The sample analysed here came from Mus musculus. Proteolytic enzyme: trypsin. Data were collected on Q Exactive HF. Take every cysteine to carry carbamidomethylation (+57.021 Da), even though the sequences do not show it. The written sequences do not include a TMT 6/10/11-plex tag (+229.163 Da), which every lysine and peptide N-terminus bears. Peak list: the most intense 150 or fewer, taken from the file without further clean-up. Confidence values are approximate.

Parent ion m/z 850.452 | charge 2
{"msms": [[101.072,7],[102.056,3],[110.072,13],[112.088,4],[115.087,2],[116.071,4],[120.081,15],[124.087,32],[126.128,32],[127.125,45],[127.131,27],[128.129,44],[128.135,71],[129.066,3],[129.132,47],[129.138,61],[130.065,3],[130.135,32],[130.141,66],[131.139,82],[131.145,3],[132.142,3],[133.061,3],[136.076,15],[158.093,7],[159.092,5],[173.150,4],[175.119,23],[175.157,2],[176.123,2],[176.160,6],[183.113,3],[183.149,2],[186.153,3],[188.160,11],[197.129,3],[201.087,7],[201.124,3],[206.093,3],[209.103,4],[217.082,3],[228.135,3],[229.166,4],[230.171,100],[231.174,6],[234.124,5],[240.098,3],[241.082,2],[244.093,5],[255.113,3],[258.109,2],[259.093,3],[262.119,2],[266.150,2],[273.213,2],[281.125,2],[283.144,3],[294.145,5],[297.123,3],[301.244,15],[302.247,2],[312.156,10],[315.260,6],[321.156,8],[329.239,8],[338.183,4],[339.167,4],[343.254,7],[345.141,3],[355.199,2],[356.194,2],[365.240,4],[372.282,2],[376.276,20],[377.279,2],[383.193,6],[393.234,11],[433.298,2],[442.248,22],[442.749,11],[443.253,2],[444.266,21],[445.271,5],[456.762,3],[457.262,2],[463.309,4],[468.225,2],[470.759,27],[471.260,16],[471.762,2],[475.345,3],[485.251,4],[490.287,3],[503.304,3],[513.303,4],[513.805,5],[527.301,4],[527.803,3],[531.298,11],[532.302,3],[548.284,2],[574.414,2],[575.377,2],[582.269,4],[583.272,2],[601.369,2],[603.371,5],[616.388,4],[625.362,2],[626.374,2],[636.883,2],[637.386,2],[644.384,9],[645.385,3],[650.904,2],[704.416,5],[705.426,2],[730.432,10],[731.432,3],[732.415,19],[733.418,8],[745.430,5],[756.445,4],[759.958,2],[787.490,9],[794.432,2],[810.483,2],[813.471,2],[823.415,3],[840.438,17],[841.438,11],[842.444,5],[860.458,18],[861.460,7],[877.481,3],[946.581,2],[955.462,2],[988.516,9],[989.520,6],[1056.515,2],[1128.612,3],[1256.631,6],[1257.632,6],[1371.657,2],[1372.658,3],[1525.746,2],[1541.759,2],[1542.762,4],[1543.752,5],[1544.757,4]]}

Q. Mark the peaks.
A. 175.119 y1, 338.183 y2, 485.251 y3, 840.438 y6, 955.462 y7, 1056.515 y8, 1256.631 y10, 1371.657 y11, 329.239 b1, 444.266 b2, 531.298 b3, 644.384 b4, 745.430 b5, 860.458 b6, 988.516 b7, 158.093 y1-17, 321.156 y2-17, 468.225 y3-17, 582.269 y4-17, 823.415 y6-17, 626.374 b4-18, 301.244 a1, 503.304 a3, 616.388 a4, 345.141 internal TDQ, 356.194 internal QIN, 101.072 Imm-Q, 112.088 Imm-R-17, 120.081 Imm-F, 136.076 Imm-Y, 230.171 whole tag, 126.128 reporter ion, 127.125 reporter ion, 127.131 reporter ion, 128.129 reporter ion, 128.135 reporter ion, 129.132 reporter ion, 129.138 reporter ion, 130.135 reporter ion, 130.141 reporter ion, 131.139 reporter ion, 131.145 reporter ion, 132.142 reporter ion isotope, 176.123 y1 isotope, 231.174 whole tag isotope, 302.247 a1 isotope, 445.271 b2 isotope, 532.302 b3 isotope, 583.272 y4-17 isotope, 645.385 b4 isotope, 841.438 y6 isotope, 842.444 y6 2nd isotope, 861.460 b6 isotope, 989.520 b7 isotope, 1257.632 y10 isotope, 1372.658 y11 isotope

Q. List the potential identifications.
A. VDSLTDQINFYR (firm)

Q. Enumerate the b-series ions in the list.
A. b1, b2, b3, b4, b5, b6 and b7.

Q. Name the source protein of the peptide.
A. Keratin, type II cytoskeletal 75 (Krt75, Q8BGZ7), residues 275 to 286.

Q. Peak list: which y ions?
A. y1, y2, y3, y6, y7, y8, y10 and y11.